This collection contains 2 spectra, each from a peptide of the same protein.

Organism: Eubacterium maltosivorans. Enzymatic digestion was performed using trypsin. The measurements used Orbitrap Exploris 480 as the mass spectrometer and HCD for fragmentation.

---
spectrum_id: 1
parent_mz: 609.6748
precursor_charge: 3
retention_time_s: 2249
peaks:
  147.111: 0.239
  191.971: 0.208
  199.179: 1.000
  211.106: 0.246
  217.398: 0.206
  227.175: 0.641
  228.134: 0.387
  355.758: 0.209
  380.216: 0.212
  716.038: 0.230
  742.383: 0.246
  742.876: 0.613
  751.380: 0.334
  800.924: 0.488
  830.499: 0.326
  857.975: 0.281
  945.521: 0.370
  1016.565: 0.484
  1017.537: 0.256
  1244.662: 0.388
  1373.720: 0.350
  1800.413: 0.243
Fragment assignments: 147.111 = y1 +K | 830.499 = y7 | 945.521 = y8 +D | 1016.565 = y9 +A | 1244.662 = y11 +EV | 1373.720 = y12 +E | 751.380 = y13++ +Q | 800.924 = y14++ +V | 227.175 = b2 +IL | 742.383 = y13-H2O++ | 742.876 = y13-NH3++ | 199.179 = a2 | 228.134 = internal VQ
Likeliest peptide: ILVQEEVADELAEKLK
Estimated probability: 0.99

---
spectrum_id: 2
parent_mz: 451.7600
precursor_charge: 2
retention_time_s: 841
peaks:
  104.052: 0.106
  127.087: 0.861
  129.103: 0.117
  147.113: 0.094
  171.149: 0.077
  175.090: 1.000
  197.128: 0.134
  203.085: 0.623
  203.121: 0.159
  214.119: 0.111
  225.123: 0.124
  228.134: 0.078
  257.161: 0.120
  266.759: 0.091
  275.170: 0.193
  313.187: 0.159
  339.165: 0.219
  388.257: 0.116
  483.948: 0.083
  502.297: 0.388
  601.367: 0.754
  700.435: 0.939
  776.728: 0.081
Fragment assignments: 147.113 = y1 +K | 275.170 = y2 +Q | 388.257 = y3 +I | 502.297 = y4 +N | 601.367 = y5 +V | 700.435 = y6 +V | 203.085 = b2 +AM | 129.103 = y1-H2O | 257.161 = y2-H2O | 175.090 = a2 | 214.119 = internal VN | 228.134 = internal NI | 313.187 = internal VVN | 104.052 = imm M
Likeliest peptide: AMVVNIQK
Estimated probability: 0.99

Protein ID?
NADP-dependent glyceraldehyde-3-phosphate dehydrogenase (CPZ25_001000, A0A4P9C3U5).

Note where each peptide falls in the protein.
ILVQEEVADELAEKLK (305-320), AMVVNIQK (484-491).

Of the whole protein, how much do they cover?
Covered: 24 of 493 residues = 5%.